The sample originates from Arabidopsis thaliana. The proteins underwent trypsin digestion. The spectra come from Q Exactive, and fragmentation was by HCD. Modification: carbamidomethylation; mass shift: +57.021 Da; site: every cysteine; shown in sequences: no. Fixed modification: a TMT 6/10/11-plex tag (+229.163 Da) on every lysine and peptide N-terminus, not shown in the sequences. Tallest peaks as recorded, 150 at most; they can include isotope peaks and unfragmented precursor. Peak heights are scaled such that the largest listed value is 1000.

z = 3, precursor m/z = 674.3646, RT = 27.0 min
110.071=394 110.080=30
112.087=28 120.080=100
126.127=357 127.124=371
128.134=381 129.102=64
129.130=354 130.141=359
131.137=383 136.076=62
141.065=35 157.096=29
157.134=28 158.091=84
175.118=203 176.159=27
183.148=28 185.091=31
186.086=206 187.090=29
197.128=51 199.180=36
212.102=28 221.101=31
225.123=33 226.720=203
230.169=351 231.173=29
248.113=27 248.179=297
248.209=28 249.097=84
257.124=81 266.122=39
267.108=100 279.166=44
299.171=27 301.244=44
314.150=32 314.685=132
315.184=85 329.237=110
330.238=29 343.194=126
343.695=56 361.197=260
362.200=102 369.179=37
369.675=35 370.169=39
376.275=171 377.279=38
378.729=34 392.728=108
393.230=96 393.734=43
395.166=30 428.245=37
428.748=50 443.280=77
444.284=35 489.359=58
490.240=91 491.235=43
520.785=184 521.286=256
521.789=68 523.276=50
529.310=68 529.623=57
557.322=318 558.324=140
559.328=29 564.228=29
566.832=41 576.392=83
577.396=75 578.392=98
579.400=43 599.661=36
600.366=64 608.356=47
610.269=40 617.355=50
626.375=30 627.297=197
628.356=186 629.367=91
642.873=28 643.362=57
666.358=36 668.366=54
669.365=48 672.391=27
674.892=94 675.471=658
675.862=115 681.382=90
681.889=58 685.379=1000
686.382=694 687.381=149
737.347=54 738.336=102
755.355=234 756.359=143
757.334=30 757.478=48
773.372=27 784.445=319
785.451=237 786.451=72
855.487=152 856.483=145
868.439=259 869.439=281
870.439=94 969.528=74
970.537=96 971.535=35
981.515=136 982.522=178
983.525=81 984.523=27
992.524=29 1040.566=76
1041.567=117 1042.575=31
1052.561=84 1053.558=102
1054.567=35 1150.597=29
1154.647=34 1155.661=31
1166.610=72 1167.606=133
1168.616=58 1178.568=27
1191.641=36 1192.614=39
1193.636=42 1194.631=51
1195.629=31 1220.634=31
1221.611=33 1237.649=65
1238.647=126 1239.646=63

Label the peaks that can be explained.
175.118 → y1 +R
361.197 → y2 +W
490.240 → y3 +E
627.297 → y4 +H
314.150 → y4^2
755.355 → y5 +Q
868.439 → y6 +I
981.515 → y7 +L
1052.561 → y8 +A
1166.610 → y9 +N
1237.649 → y10 +A
329.237 → b1 +V
443.280 → b2 +N
557.322 → b3 +N
628.356 → b4 +A
685.379 → b5 +G
784.445 → b6 +V
855.487 → b7 +A
969.528 → b8 +N
1040.566 → b9 +A
158.091 → y1-NH3
610.269 → y4-NH3
737.347 → y5-H2O
738.336 → y5-NH3
369.179 → y5-H2O^2
301.244 → a1
600.366 → a4
668.366 → parent-H2O^3
129.102 → int GV-CO
157.096 → int GV
186.086 → int NA
249.097 → int HE-H2O
257.124 → int ANA
266.122 → int QH
267.108 → int HE
299.171 → int NAL
395.166 → int QHE
110.071 → Imm-H
112.087 → Imm-R-NH3
230.169 → whole tag
126.127 → reporter ion
127.124 → reporter ion
128.134 → reporter ion
129.130 → reporter ion
130.141 → reporter ion
131.137 → reporter ion
187.090 → int NA 13C
231.173 → whole tag 13C
330.238 → b1 13C
362.200 → y2 13C
369.675 → y5-H2O^2 13C
444.284 → b2 13C
491.235 → y3 13C
558.324 → b3 13C
559.328 → b3 13C2
629.367 → b4 13C
686.382 → b5 13C
687.381 → b5 13C2
756.359 → y5 13C
785.451 → b6 13C
786.451 → b6 13C2
856.483 → b7 13C
869.439 → y6 13C
870.439 → y6 13C2
1053.558 → y8 13C
1054.567 → y8 13C2

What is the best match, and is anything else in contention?
1. VNNAGVANALIQHEWR [99%]

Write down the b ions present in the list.
b1, b2, b3, b4, b5, b6, b7, b8 and b9.

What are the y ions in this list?
y1, y2, y3, y4, y5, y6, y7, y8, y9 and y10.

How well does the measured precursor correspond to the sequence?
Compared with the calculated m/z (674.3675), the error amounts to -4.2 ppm.